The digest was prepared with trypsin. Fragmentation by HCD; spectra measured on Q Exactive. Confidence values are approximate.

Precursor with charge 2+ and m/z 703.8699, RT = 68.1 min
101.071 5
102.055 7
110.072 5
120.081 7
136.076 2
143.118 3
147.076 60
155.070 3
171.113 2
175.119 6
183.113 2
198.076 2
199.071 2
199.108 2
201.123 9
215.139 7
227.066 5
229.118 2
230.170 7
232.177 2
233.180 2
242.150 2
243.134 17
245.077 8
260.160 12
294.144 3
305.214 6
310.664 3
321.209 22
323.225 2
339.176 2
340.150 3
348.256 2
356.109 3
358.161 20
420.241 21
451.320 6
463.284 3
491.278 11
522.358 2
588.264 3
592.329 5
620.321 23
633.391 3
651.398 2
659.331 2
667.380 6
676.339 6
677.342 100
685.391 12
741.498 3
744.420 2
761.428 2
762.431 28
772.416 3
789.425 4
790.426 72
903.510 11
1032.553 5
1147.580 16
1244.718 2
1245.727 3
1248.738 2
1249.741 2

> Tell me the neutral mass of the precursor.
The expression (m/z − 1.00728) × 2 evaluates to 1405.725 Da.

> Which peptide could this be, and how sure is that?
(+304.21)-DAEGILEDLQ
Probability: 99%

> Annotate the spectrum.
y1+ +Q = 147.076, y2+ +L = 260.160, b1+ +(+304.21)-D = 420.241, b2+ +A = 491.278, b3+ +E = 620.321, b4+ +G = 677.342, b5+ +I = 790.426, b6+ +L = 903.510, b7+ +E = 1032.553, b8+ +D = 1147.580, y2-H2O+ = 242.150, y2-NH3+ = 243.134, y3-NH3+ = 358.161, b4-H2O+ = 659.331, b5-H2O+ = 772.416, a2+ = 463.284, a3+ = 592.329, a5+ = 762.431, int GI-CO = 143.118, int GI = 171.113, int DL-CO = 201.123, int ED-H2O = 227.066, int DL = 229.118, int ED = 245.077, imm Q = 101.071, imm E = 102.055, intact tag = 305.214